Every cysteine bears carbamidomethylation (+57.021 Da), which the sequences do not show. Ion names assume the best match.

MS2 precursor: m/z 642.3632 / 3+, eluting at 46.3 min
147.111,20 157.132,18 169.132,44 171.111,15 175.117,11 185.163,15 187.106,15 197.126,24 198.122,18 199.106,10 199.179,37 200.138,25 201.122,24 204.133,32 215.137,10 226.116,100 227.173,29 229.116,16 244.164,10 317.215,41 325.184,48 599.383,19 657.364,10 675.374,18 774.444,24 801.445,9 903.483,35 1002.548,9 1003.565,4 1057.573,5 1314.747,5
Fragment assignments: 147.111 [y1], 204.133 [y2], 317.215 [y3], 675.374 [y6], 774.444 [y7], 903.483 [y8], 1002.548 [y9], 657.364 [y12++], 197.126 [b2], 325.184 [b3], 187.106 [y2-NH3], 169.132 [a2], 171.111 [LG internal], 198.122 [PQ-CO internal], 199.106 [TP internal], 201.122 [VE-CO internal], 215.137 [TL internal], 226.116 [PQ internal], 229.116 [VE internal]
Candidate peptides: {"VPQVSTPTLVEVSRN(+0.98)LGK": "fairly high", "VPQVSTPTLVEVSR(+0.98)NLGK": "very low"}
Molecular formula: C84H145N23O28
Mass error: +2.5 ppm
Intensity explained: 73%
Bonds covered: 10 of 17
Taxon: Homo sapiens
Residues the ladder does not order: V1-P2, V4-T6, P7-L9, S13-N15

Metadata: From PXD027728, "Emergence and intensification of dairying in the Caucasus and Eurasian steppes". The sample was prepared from Homo sapiens. Sample conditions: material: dental calculus. Peptides were produced with trypsin as the protease. MS instrument: Q Exactive.